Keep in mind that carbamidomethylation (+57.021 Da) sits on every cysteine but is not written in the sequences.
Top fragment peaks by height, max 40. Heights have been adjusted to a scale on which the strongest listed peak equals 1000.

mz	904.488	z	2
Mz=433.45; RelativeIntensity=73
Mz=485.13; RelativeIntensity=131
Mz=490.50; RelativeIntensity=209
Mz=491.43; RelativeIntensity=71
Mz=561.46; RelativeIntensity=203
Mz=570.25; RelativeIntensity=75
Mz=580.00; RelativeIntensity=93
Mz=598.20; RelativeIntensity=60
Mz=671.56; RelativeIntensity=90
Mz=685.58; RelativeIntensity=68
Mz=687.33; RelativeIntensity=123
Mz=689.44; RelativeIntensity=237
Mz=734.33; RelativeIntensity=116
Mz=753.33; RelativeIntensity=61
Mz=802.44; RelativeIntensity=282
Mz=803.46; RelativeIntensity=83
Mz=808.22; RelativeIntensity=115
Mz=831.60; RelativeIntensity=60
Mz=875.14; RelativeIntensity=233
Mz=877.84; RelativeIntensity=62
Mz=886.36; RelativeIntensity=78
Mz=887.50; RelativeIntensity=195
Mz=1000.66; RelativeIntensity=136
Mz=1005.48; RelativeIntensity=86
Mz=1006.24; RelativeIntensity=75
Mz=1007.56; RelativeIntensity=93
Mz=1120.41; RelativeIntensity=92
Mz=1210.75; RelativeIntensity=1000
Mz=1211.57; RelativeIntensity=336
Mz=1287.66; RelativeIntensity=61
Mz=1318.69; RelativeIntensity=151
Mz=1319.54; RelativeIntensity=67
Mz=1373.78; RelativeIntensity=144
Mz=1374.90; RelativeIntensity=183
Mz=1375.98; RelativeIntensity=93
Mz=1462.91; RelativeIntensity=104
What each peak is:
ion	m/z
y4	433.45
y5	490.50
y6	561.46
y7	689.44
y8	802.44
y10	1000.66
y12	1210.75
y13	1373.78
y13 2+	687.33
b5	598.20
b12	1318.69
b14	1462.91
y7-H2O	671.56
a5	570.25
y5 isotope	491.43
y8 isotope	803.46
y12 isotope	1211.57
b12 isotope	1319.54
Proposed sequence: ISAYYPLVVLQAGSGNR - 99%
Formula: C82H130N22O24; Protein's organism: Oryza sativa; Stretches of unproven order: I1-Y4, P6-L7, G15-R17

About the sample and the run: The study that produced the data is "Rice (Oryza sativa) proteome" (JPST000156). The sample originates from Oryza sativa. Tryptic digests of cultured rice cell proteins, optionally fractionated by SCX or IEF; nanoLC-MS/MS on an LTQ Orbitrap hybrid ion trap-orbitrap. Conditions of this sample: material: undifferentiated cultured cells; extract: tryptic digest. Proteolysis was carried out with trypsin. Instrument of acquisition: LTQ Orbitrap. Fragment masses are of low resolution, good to about 0.5 m/z.